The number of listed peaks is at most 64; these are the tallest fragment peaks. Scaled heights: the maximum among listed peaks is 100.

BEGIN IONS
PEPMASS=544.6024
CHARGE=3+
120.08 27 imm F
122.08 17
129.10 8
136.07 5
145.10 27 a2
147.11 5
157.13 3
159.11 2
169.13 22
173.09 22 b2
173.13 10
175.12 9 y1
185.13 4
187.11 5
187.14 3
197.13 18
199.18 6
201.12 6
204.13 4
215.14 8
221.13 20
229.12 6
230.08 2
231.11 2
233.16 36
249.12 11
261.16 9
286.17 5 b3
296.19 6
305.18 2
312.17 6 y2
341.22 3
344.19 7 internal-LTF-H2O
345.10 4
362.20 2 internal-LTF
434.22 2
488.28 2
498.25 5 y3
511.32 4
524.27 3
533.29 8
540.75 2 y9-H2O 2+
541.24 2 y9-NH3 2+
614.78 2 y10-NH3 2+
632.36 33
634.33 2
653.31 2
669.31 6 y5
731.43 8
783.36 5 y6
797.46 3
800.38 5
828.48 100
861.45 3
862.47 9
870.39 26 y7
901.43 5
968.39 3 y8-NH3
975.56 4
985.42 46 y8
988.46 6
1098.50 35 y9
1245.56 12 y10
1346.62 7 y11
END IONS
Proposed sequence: TALTFIDSNGNWHR
Confidence: 0.99
Modified residues: none
Explained intensity: 38%
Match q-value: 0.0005
Order not fixed by the main ion series: T1-A2, G10-N11

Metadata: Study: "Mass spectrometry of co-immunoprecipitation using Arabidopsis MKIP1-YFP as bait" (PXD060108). The material is from Arabidopsis thaliana. Co-immunoprecipitation with anti-YFP beads coupled to shotgun proteomics was used to identify proteins bound to the plastid protein MKIP1 in Arabidopsis lines expressing MKIP1-YFP, with untransformed wild-type (Col-0) plants as controls. Three independent experiments with multiple replicate plants were analysed separately. Sample details: strain: Col-0; extract: anti-YFP co-immunoprecipitate. Enzyme used for proteolysis: trypsin. What were the spectra measured on? Q Exactive. Charge deconvolution was applied to those fragments whose charge was readable.